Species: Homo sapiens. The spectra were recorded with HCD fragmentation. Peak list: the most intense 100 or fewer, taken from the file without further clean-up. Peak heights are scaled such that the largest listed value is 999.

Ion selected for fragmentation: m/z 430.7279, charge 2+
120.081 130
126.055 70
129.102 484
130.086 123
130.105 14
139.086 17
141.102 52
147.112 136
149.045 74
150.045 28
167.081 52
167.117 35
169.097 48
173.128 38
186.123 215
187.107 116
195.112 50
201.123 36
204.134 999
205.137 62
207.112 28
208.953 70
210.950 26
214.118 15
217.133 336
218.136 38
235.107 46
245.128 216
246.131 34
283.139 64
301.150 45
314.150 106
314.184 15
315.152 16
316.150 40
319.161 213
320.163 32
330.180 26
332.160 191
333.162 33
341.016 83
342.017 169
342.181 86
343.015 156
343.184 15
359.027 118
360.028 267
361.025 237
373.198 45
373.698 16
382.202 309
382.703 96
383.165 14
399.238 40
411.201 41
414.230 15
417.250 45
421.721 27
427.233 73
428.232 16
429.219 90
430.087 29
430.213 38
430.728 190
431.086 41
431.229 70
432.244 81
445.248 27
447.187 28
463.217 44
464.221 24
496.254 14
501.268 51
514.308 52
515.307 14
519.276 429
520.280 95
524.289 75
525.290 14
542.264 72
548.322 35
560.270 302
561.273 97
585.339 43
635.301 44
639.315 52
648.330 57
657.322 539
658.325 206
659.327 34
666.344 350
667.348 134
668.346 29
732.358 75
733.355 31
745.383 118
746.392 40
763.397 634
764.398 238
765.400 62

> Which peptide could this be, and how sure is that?
* PPFSIDGK - high, 99%

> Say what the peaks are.
120.081 imm. F | 129.102 y1-H2O | 130.086 y1-NH3 | 130.105 y1-H2O isotope | 147.112 y1 | 167.117 a2 | 173.128 int(SI-CO) | 186.123 y2-H2O | 187.107 y2-NH3 | 195.112 b2 | 201.123 int(SI) | 204.134 y2 | 205.137 y2 isotope | 207.112 int(FS-CO) | 217.133 int(PF-CO) | 218.136 int(PF-CO) isotope | 235.107 int(FS) | 245.128 int(PF) | 246.131 int(PF) isotope | 301.150 y3-H2O | 314.150 int(PFS-H2O) | 314.184 a3 | 315.152 int(PFS-H2O) isotope | 316.150 int(SID) | 319.161 y3 | 320.163 y3 isotope | 332.160 int(PFS) | 333.162 int(PFS) isotope | 342.181 b3 | 343.184 b3 isotope | 373.198 y7-H2O^2+ | 373.698 y7-H2O^2+ isotope | 382.202 y7^2+ | 382.703 y7^2+ isotope | 411.201 b4-H2O | 414.230 y4-H2O | 421.721 parent-H2O^2+ | 430.728 parent^2+ | 431.229 parent^2+ isotope | 463.217 int(FSID) | 464.221 int(FSID) isotope | 501.268 y5-H2O | 519.276 y5 | 520.280 y5 isotope | 524.289 b5-H2O | 525.290 b5-H2O isotope | 560.270 int(PFSID) | 561.273 int(PFSID) isotope | 639.315 b6-H2O | 648.330 y6-H2O | 657.322 b6 | 658.325 b6 isotope | 659.327 b6 2nd isotope | 666.344 y6 | 667.348 y6 isotope | 668.346 y6 2nd isotope | 745.383 y7-H2O | 746.392 y7-H2O isotope | 763.397 y7 | 764.398 y7 isotope | 765.400 y7 2nd isotope

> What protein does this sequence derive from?
RNA-binding protein 6 (RBM6, P78332), residues 724 to 731.

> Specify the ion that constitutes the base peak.
The ion observed at m/z 204.134 is y2. It represents the last 2 residues (GK), charge 1+.

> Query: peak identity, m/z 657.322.
m/z 657.322 is b6: the first 6 residues (PPFSID), charge 1+.